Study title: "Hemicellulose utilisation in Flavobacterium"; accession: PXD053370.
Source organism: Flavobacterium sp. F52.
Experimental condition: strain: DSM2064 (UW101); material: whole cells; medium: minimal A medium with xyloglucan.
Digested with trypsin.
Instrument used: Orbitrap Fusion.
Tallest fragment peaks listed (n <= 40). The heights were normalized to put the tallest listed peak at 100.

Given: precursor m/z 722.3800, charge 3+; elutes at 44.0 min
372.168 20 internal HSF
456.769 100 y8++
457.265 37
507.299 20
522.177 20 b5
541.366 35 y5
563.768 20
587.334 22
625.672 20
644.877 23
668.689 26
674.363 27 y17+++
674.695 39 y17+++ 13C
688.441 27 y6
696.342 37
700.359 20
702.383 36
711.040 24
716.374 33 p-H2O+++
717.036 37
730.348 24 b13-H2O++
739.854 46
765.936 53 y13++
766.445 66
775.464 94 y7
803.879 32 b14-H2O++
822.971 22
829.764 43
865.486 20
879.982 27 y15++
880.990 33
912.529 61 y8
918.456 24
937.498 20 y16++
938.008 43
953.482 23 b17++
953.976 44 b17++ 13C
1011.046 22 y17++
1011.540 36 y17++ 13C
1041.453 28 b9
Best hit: GSFDDIKDYLVHSFPLALK (confidence 0.99)
Modifications: none; Mass error: -1.1 ppm; Cleavages seen: 11 of 18